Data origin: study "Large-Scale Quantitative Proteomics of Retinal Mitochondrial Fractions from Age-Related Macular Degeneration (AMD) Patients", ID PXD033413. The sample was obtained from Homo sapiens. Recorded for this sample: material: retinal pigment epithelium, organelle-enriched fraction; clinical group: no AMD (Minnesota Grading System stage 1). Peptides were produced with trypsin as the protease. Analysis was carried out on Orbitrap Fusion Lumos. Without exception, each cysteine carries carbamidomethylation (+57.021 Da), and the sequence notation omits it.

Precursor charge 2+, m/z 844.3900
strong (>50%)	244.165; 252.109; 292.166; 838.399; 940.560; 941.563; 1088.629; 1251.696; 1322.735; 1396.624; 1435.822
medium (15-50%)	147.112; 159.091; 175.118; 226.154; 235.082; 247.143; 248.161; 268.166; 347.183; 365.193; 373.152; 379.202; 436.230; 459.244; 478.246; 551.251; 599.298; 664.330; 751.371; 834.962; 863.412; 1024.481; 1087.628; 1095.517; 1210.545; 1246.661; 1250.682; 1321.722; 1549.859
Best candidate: YKWDAWSSLGDMTK
Reliability: firm
Error: -3.4 ppm
Protein: Acyl-CoA-binding domain-containing protein 5 (ACBD5, Q5T8D3)
Residues: 97-110
Protein's organism: Homo sapiens
Precursor neutral mass: 1686.765 Da
Order not shown by the fragments: Y1-K2, G10-D11
Labelled peaks: 147.112 is y1, 159.091 is imm W, 248.161 is y2, 292.166 is b2, 373.152 is int(WDA), 379.202 is y3, 478.246 is b3, 551.251 is y5, 664.330 is y6, 751.371 is y7, 838.399 is y8, 1024.481 is y9, 1095.517 is y10, 1210.545 is y11, 1396.624 is y12
Probable second peptide in the scan: HNIAYFPQIVSVAAR (2+), giving 175.118 is y1, 252.109 is b2, 365.193 is b3, 436.230 is b4, 599.298 is b5, 940.560 is y9, 1087.628 is y10, 1321.722 is y12